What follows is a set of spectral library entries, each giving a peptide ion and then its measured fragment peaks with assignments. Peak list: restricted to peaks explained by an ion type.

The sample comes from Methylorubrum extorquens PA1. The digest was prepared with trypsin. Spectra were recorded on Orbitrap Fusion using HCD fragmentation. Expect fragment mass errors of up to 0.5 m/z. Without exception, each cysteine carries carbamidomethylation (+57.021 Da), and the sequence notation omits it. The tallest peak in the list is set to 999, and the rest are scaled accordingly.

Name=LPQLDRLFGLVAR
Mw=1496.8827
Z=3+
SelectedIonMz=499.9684
Ion m/z, intensity, assignment
120.2, 52, imm. F
175.0, 76, y1
183.2, 52, a2
211.1, 55, b2
462.5, 999, y12+++
466.3, 149, y8++
515.3, 62, y5
567.3, 37, b5
580.3, 143, y10++
627.1, 50, b11++
635.8, 125, y11-NH3++ or y11-H2O++
644.7, 565, y11++
645.5, 110, y6-NH3
693.3, 146, y12++
Confidence: secure

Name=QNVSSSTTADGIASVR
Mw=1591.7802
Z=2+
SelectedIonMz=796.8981
Ion m/z, intensity, assignment
157.1, 77, y1-H2O
175.1, 70, y1
225.2, 99, b2-H2O
226.1, 156, b2-NH3
243.1, 199, b2
324.2, 97, b3-H2O
325.1, 244, b3-NH3
342.2, 201, b3
361.3, 69, y3
411.2, 57, b4-H2O
412.1, 125, b4-NH3
432.3, 135, y4
499.2, 46, b5-NH3
602.4, 266, y6
717.3, 150, y7
770.4, 68, y8-H2O
788.2, 999, p-H2O++
889.5, 213, y9
990.6, 149, y10
1077.5, 194, y11
1078.6, 50, y11 13C
1164.7, 184, y12
1251.7, 245, y13
1252.8, 138, y13 13C
1350.8, 60, y14
1351.8, 45, y14 13C
Confidence: secure

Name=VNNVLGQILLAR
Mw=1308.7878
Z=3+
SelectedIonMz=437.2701
Ion m/z, intensity, assignment
157.1, 75, y1-H2O
158.1, 75, y1-NH3
175.0, 309, y1
186.1, 238, a2
197.2, 86, b2-NH3
214.1, 241, b2
229.1, 192, y2-NH3
246.2, 322, y2
299.2, 100, b6++
311.2, 108, b3-NH3
328.1, 253, b3
342.1, 108, y3-NH3
359.2, 779, y3
360.2, 91, y3 13C
399.2, 88, a4
427.2, 190, b4
472.4, 999, y4
473.4, 230, y4 13C
523.2, 72, b5-NH3
540.4, 108, b5
585.5, 425, y5
586.5, 95, y5 13C
708.4, 77, b7-NH3
725.4, 82, b7
883.6, 81, y8
Confidence: secure